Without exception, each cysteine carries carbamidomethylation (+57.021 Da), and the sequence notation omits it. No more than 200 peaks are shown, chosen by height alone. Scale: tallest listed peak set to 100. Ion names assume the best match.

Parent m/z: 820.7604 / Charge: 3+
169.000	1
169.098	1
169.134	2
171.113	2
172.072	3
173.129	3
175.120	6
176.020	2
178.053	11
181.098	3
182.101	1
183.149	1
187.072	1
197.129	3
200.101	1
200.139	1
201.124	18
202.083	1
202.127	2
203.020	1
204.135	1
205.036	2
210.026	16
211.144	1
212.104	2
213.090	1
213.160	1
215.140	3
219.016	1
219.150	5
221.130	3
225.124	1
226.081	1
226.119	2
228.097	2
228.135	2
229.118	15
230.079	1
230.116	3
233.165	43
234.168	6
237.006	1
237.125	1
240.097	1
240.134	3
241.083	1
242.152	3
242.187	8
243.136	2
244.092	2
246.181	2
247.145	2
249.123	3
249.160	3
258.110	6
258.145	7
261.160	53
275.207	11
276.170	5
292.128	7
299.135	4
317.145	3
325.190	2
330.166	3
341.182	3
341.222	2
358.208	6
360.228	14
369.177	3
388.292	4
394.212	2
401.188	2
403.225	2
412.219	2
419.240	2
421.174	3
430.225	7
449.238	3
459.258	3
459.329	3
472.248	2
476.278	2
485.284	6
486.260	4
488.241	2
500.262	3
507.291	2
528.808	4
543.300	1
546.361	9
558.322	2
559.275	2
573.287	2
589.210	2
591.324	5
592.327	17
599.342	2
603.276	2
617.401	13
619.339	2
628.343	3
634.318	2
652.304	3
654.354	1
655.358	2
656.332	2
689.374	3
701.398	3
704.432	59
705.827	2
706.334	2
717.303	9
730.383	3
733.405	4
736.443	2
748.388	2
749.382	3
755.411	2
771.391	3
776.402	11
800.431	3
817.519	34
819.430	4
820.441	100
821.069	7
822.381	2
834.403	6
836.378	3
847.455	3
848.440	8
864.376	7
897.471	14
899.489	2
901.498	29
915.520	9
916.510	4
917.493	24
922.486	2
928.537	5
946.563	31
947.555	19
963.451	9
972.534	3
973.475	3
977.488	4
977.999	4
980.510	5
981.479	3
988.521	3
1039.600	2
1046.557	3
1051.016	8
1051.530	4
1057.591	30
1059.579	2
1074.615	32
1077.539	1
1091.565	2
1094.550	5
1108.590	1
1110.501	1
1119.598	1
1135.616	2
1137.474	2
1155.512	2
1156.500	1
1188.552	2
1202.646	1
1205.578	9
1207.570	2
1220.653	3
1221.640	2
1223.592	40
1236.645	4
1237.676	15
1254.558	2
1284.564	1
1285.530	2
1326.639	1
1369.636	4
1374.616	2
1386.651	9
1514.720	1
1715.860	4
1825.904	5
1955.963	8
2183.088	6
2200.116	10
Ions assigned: y2 at 275.207, y3 at 388.292, y4 at 459.329, y5 at 546.361, y6 at 617.401, y7 at 704.432, y8 at 817.519, y9 at 946.563, y10 at 1074.615, y11 at 1237.676, y11++ at 619.339, y16 at 1825.904, y17++ at 977.488, y18++ at 1051.016, y19 at 2200.116, b2 at 261.160, b3 at 360.228, b4 at 507.291, b6 at 736.443, b8 at 980.510, b9 at 1094.550, b10 at 1223.592, b11 at 1386.651, b12 at 1514.720, b13++ at 822.381, y9-H2O at 928.537, y10-NH3 at 1057.591, y10-H2O++ at 528.808, y11-NH3 at 1220.653, y19-NH3 at 2183.088, y19-H2O++ at 1091.565, b9-NH3 at 1077.539, b10-H2O at 1205.578, b11-NH3 at 1369.636, a2 at 233.165, int. IS-CO at 173.129, int. IS at 201.124, int. DN-CO at 202.083, int. ASA-H2O at 212.104, int. EI-CO at 215.140, int. FV-CO at 219.150, int. EI-H2O at 225.124, int. NE-H2O at 226.081, int. DN at 230.079, int. ASA at 230.116, int. QE-H2O at 240.097, int. LK at 242.187, int. EI at 243.136, int. NE at 244.092, int. FV at 247.145, int. QE at 258.110, int. FK at 276.170, int. YQ at 292.128, int. SASA at 317.145, int. EIS at 330.166, int. FVF at 394.212, int. EYQ at 421.174, int. IS iso1 at 202.127, a2 iso1 at 234.168
Interpretation: LFVFKTEDNEYQEISASALKK
How sure: 99%
Formula: C112H174N26O36; Error: +0.4 ppm; Share of listed intensity explained: 49%; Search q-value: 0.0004; From protein: Asparagine--tRNA ligase, cytoplasmic (DED81, P38707); Position in protein: 46-66; Protein's organism: Saccharomyces cerevisiae; Observed mass: 2459.259 Da; Order not shown by the fragments: L1-F2, E7-D8

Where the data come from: The study's record names Chlamydomonas reinhardtii and Saccharomyces cerevisiae. The study asks how the ER membrane protein Ema19 affects the fate of mitochondrial precursor proteins that fail to be imported in yeast. Proteins were digested with trypsin. MS/MS acquired on Q Exactive HF. Fragments with a clear isotope pattern were recalculated as singly charged ions.